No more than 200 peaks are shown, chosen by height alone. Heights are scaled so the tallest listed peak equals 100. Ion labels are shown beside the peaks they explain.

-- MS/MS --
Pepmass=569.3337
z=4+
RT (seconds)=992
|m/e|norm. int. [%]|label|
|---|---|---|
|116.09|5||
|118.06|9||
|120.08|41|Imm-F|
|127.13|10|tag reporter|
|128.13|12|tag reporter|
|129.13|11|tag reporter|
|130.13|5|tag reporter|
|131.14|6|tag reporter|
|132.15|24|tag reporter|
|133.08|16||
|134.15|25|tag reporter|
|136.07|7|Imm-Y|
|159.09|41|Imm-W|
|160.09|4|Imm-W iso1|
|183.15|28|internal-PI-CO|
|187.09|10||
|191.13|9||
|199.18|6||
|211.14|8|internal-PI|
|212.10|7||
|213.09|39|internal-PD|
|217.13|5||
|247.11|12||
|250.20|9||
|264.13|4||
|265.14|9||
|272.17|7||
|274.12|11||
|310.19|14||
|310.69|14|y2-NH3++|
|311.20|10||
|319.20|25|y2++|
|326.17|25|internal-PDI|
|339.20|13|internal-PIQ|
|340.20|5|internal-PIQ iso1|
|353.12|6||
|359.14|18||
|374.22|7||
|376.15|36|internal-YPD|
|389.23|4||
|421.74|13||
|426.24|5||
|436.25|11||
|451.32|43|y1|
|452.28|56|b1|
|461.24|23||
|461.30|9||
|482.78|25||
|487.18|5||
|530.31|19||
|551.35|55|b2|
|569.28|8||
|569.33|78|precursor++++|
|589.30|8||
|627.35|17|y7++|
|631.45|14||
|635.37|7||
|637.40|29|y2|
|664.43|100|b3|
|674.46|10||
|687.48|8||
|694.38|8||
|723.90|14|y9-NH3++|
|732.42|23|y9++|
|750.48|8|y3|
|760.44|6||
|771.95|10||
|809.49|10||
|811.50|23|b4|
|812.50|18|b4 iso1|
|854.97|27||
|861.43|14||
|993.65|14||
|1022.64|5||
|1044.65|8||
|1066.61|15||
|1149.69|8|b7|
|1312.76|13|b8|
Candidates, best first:
1) [TMTpro]-FVIFPIQYPDIWK[TMTpro] | 0.99
Mods: a TMTpro tag on the N-terminus and a TMTpro tag on K13
Calculated monoisotopic mass: 2273.3109 Da
Mass error: -2.3 ppm
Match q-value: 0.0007
Protein match: Ribonucleoside-diphosphate reductase subunit M2 B (RRM2B, Q7LG56)
Position in protein: 42-54
Organism: Homo sapiens
Neutral mass: 2273.306 Da
Residues whose order the peaks leave open: P5-I6, P9-D10

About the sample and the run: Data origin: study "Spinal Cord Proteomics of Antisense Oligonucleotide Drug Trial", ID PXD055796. The origin of the sample is Homo sapiens. Conditions of this sample: run type: fraction series; material: spinal cord tissue; extract: high-pH reversed-phase peptide fraction; fraction: 54. Proteins were proteolysed with trypsin. Instrument: Orbitrap Astral; fragmentation: HCD.